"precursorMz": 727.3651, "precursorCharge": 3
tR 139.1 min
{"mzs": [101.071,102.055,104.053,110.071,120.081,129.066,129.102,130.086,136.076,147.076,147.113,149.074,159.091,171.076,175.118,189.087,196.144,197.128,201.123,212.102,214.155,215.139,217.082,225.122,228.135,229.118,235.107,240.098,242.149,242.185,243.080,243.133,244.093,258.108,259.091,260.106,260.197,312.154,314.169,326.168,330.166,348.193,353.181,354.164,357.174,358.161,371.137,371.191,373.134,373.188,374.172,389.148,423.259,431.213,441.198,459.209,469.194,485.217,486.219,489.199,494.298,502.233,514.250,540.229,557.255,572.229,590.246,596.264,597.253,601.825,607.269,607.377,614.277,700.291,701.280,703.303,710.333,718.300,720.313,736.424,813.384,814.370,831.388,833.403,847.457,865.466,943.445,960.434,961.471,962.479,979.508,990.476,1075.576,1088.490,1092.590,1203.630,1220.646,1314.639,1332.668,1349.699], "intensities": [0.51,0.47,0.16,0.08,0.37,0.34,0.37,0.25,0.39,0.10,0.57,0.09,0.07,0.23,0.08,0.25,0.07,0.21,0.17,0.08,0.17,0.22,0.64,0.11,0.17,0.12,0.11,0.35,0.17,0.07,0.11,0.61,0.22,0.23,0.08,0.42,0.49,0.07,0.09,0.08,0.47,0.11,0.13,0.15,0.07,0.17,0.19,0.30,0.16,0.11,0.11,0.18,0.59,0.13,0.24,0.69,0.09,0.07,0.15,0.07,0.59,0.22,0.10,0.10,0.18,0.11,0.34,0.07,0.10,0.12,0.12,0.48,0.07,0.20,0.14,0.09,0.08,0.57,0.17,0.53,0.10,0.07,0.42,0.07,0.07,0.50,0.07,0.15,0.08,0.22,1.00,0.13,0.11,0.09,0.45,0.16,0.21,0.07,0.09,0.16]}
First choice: TDLEMQIEQLNEELAYLK
Estimated confidence: 0.99
PTMs: none | Molecular formula: C95H154N22O34S | Intensity explained: 83% | Bonds covered: 16 of 17
Assigned peaks: y8 (979.51) | b4 (459.21) | b2 (217.08) | int(LE) (243.13) | y4 (494.30) | y3 (423.26) | y1 (147.11) | b6 (718.30) | y6 (736.42) | imm(Q) (101.07) | y7 (865.47) | y2 (260.20) | y5 (607.38) | b3 (330.17) | imm(E) (102.06) | y9 (1092.59) | int(MQ) (260.11) | b7 (831.39) | imm(Y) (136.08) | y1-H2O (129.10) | int(EQ-H2O) (240.10) | b5 (590.25) | int(QIE) (371.19) | a2 (189.09) | y1-NH3 (130.09) | b4-H2O (441.20) | int(EQ) (258.11) | int(LE-CO) (215.14) | int(LEMQ) (502.23) | y8-NH3 (962.48) | int(NE) (244.09) | y10 (1220.65) | b6-H2O (700.29) | int(EMQ-H2O) (371.14) | int(EMQ) (389.15) | int(LN) (228.14) | int(QI) (242.15) | int(QI-CO) (214.16) | int(DL-CO) (201.12) | int(DLE) (358.16) | int(NEE) (373.13) | imm(M) (104.05) | y11 (1349.70) | y10-NH3 (1203.63) | int(LNEE) (486.22) | b8 (960.43) | b6-NH3 (701.28) | a4 (431.21) | int(QIE-H2O) (353.18) | int(DL) (229.12) | y10-H2O++ (601.83) | int(MQI) (373.19) | int(LEM) (374.17) | y9-NH3 (1075.58) | int(AY) (235.11) | int(LE-H2O) (225.12) | int(LAY) (348.19) | b7-H2O (813.38) | int(ELA) (314.17) | y11-NH3 (1332.67) | b9 (1088.49) | int(EE) (259.09) | y7-H2O (847.46) | b7-NH3 (814.37) | int(DLEM) (489.20) | int(LNE) (357.17) | y2-H2O (242.19) | b3-H2O (312.15)

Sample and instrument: Organism: Mus musculus. Cleavage enzyme: trypsin.